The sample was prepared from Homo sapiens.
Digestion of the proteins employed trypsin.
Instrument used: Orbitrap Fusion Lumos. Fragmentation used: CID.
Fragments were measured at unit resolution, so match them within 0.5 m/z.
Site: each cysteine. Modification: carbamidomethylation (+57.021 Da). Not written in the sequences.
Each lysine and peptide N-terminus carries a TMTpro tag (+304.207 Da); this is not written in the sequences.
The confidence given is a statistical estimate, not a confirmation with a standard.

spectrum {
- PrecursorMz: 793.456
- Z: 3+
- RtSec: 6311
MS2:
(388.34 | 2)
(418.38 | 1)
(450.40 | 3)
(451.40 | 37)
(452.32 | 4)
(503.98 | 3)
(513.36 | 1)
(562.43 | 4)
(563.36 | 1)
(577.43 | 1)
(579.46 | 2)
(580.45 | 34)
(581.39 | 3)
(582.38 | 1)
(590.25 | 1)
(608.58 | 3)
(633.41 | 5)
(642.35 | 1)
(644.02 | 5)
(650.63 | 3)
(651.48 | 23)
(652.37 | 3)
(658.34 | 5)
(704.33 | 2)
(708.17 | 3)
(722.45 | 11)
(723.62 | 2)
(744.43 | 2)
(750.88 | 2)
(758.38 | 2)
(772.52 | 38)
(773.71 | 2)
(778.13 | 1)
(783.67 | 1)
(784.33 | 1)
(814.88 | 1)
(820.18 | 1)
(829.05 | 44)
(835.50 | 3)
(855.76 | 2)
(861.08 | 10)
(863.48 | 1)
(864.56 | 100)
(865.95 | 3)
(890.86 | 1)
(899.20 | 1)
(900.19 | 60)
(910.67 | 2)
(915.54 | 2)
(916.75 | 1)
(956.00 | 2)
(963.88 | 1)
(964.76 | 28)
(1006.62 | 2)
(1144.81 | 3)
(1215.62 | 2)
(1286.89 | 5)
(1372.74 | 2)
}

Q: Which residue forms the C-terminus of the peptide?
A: That is lysine (K).

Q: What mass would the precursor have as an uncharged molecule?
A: (m/z − 1.00728) × 3 = 2377.346 Da.

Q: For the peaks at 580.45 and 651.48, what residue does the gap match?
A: The spacing comes out at 71.03. That corresponds to alanine (A), residue mass 71.04.

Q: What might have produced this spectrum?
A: {"LQQQLTQAAQELAAEK": 0.99}

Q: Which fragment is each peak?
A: y1+ at 451.40; y2+ at 580.45; y3+ at 651.48; y4+ at 722.45; y5+ at 835.50; b5+ at 915.54; b7+ at 1144.81; b8++ at 608.58; b9+ at 1286.89; b9++ at 644.02; b10++ at 708.17; b11++ at 772.52; b12++ at 829.05; b13++ at 864.56; b14++ at 900.19; y2-H2O+ at 562.43; y3-H2O+ at 633.41; y6+ or b15++ at 964.76; y1+ iso1 at 452.32; y2-H2O+ iso1 at 563.36; y2+ iso1 at 581.39; y3+ iso1 at 652.37; y4+ iso1 at 723.62

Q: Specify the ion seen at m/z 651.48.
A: The identity of the m/z 651.48 peak is y3+: the last 3 residues (AEK), charge 1+.

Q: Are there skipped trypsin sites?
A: No.

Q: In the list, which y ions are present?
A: y1, y2, y3, y4 and y5.